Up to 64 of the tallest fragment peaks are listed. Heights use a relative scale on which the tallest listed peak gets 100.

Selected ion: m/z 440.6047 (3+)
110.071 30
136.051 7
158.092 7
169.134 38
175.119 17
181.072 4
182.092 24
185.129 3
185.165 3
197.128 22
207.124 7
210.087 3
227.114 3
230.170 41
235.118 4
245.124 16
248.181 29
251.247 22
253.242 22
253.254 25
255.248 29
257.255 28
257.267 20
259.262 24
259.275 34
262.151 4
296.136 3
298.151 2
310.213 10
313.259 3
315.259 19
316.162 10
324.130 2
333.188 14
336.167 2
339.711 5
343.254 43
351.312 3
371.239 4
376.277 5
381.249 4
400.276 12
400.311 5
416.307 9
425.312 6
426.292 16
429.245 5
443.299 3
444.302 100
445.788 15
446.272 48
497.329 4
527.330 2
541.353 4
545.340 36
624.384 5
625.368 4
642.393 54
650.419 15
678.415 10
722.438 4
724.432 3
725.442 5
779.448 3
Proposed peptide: [+229.1629]-ITPHPVLASR
P(correct): 90%
PTMs: a TMT 6/10/11-plex tag on the N-terminus; Formula: C57[13C]4H103N16[15N]O15; Monoisotopic mass: 1318.7924 Da; Precursor mass error: -0.1 ppm; Share of listed intensity explained: 63%; Bonds covered: 9 of 9; Species: Mytilus galloprovincialis; Order not shown by the fragments: none
Marked peaks: 110.071 [H immonium]; 158.092 [y1-NH3]; 169.134 [internal PV-CO]; 175.119 [y1]; 185.129 [internal LA]; 197.128 [internal PV]; 207.124 [internal PH-CO]; 230.170 [intact tag]; 235.118 [internal PH]; 245.124 [y2-NH3]; 262.151 [y2]; 310.213 [internal PVL]; 315.259 [a1]; 316.162 [y3-NH3]; 333.188 [y3]; 336.167 [internal TPH]; 339.711 [b4++]; 343.254 [b1]; 381.249 [internal PVLA]; 416.307 [a2]; 426.292 [b2-H2O]; 429.245 [y4-NH3]; 444.302 [b2]; 446.272 [y4]; 527.330 [y5-H2O]; 541.353 [b3]; 545.340 [y5]; 624.384 [y6-H2O]; 625.368 [y6-NH3]; 642.393 [y6]; 650.419 [a4]; 678.415 [b4]; 779.448 [y7]

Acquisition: The origin of the sample is Mytilus galloprovincialis. Experimental condition: material: oocytes; multiplexed conditions: seawater control, DMSO 1.5 M, ethylene glycol 1.5 M, each cryoprotectant with flash freezing or monitored slow freezing; fraction: 7. Protease for the digest: trypsin. Instrument used: LTQ Orbitrap Elite.